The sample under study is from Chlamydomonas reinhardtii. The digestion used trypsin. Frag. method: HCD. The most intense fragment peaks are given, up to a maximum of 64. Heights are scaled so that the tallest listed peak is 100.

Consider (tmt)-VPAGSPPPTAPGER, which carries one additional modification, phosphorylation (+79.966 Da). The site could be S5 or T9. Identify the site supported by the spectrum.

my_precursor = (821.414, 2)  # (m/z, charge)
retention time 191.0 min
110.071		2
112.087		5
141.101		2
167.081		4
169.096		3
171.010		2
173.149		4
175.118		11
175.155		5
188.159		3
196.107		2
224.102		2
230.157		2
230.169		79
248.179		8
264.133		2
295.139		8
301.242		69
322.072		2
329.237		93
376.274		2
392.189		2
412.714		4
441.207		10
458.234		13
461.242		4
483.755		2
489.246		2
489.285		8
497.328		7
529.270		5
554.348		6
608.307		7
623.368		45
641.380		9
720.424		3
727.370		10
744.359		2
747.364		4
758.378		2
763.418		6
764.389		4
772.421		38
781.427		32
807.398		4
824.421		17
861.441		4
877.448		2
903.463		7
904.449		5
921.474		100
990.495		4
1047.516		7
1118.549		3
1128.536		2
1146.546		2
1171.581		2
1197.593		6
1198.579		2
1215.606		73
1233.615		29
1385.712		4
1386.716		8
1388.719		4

Localized to S5: (tmt)-VPAGS(ph)PPPTAPGER. The ions y7 at 727.370, y8 at 824.421 and y9 at 921.474 fit S5 and not T9.

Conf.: almost certain, 99%
Marked peaks: 112.087: immonium R-NH3 | 141.101: int. PA-CO | 169.096: int. PA | 175.118: y1 | 230.169: cleaved tag | 301.242: a1 | 329.237: b1 | 412.714: y8 2+ | 441.207: y4-NH3 | 458.234: y4 | 461.242: y9 2+ | 497.328: b3 | 529.270: y5 | 554.348: b4 | 608.307: y13-H3PO4 2+ | 623.368: b5-H3PO4 | 720.424: b6-H3PO4 | 727.370: y7 | 772.421: parent-H3PO4 2+ | 807.398: y8-NH3 | 824.421: y8 | 903.463: y9-H2O | 904.449: y9-NH3 | 921.474: y9 | 990.495: y10-H3PO4 | 1047.516: y11-H3PO4 | 1118.549: y12-H3PO4 | 1215.606: y13-H3PO4